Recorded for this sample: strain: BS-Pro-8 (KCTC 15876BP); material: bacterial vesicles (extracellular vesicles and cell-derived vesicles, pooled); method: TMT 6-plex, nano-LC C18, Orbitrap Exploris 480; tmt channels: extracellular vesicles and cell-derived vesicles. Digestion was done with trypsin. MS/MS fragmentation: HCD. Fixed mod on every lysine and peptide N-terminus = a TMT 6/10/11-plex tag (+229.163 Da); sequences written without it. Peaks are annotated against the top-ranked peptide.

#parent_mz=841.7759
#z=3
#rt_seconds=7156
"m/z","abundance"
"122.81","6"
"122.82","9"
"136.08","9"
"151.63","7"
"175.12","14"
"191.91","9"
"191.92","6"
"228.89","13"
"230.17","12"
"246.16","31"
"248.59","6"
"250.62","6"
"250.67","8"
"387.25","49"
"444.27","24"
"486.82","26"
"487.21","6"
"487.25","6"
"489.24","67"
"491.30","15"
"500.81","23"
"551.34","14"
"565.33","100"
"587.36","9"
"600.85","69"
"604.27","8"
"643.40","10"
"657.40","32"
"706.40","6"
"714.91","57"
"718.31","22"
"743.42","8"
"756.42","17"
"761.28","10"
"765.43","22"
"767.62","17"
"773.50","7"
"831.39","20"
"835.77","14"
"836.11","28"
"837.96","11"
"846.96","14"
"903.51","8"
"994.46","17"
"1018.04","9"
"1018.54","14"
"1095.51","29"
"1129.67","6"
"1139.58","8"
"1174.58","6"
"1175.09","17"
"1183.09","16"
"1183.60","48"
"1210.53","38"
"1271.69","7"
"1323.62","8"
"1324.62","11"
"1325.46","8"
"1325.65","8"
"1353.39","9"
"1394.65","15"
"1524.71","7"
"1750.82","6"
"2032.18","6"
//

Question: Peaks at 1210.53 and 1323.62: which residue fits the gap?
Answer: Subtraction gives 113.09, which matches the residue mass of leucine or isoleucine (L/I) (113.08).

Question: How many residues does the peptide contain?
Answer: 19 residues.

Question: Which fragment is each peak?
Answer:
- 175.12: y1
- 246.16: y2
- 489.24: y5
- 604.27: y6
- 718.31: y7
- 831.39: y8
- 994.46: y9
- 1095.51: y10
- 1210.53: y11
- 1323.62: y12
- 1394.65: y13
- 1750.82: y16
- 773.50: b3
- 387.25: b3²⁺
- 444.27: b4²⁺
- 500.81: b5²⁺
- 1129.67: b6
- 565.33: b6²⁺
- 600.85: b7²⁺
- 657.40: b8²⁺
- 714.91: b9²⁺
- 765.43: b10²⁺
- 846.96: b11²⁺
- 903.51: b12²⁺
- 1018.04: b14²⁺
- 1139.58: b17²⁺
- 756.42: b10-H2O²⁺
- 837.96: b11-H2O²⁺
- 835.77: precursor-H2O³⁺
- 836.11: precursor-NH3³⁺
- 136.08: immonium Y
- 230.17: intact tag
- 1018.54: b14²⁺+i
- 1324.62: y12+i

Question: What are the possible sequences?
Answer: AKDNLEAIDTYLNDGGEAR (99%)

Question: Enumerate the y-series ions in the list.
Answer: y1, y2, y5, y6, y7, y8, y9, y10, y11, y12, y13 and y16.

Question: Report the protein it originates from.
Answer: Uncharacterized protein (CYJ91_01925, A0AAP8J2I2), residues 41 to 59 (not unique: other genes encoding it, 2).

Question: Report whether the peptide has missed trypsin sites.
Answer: The missed-cleavage count is 1, with no cut after K2.